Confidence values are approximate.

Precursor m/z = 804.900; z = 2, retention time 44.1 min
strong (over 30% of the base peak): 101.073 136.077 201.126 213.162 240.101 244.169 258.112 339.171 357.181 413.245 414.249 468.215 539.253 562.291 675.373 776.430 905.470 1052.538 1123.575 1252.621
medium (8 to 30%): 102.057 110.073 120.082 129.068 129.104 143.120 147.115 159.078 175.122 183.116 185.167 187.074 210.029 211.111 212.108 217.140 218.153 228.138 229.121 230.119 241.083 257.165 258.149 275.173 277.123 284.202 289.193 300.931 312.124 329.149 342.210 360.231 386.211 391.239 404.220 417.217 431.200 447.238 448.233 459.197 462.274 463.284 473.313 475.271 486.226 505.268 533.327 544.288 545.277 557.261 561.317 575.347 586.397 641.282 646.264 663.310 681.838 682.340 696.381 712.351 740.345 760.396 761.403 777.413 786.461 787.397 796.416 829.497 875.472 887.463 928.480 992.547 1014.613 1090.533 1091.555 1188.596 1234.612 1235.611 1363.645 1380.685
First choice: EVQEAFETLGTEQK - 0.99
Calculated monoisotopic mass: 1607.7679 Da; Cleavages seen: 12 of 13; Residues whose order the peaks leave open: E1-V2
Ion assignments: y9 1052.538, QE internal 258.112, y5 562.291, b3-H2O 339.171, y10 1123.575, y7 776.430, y8 905.470, Q immonium 101.073, a2 201.126, y11 1252.621, QE-H2O internal 240.101, b4-H2O 468.215, y6 675.373, b3 357.181, b5-H2O 539.253, y1 147.115, b2-H2O 211.111, b2 229.121, F immonium 120.082, y1-H2O 129.104, y12-H2O++ 13C 682.340, QEA internal 329.149, y12-H2O++ 681.838, b4 486.226, y12-NH3 1363.645, y2 275.173, y4 505.268, VQ internal 228.138, GT internal 159.078, a1 102.057, b5 557.261, y3-H2O 386.211, y12 1380.685, y3 404.220, FE internal 277.123, y8-H2O 887.463, y11-H2O 13C 1235.611, y2-NH3 258.149, y11-H2O 1234.612, y2-H2O 257.165

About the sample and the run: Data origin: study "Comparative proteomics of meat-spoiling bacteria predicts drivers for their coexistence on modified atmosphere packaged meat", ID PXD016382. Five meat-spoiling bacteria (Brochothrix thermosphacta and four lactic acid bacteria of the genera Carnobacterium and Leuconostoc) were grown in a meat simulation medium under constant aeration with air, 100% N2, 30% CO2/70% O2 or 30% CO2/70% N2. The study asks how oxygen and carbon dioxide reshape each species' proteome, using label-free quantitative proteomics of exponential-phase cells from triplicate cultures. Sample details: material: bacterial cells; medium: meat simulation medium; time: exponential growth phase. Protein digestion was performed with trypsin. MS instrument: Q Exactive HF-X | fragmentation: HCD.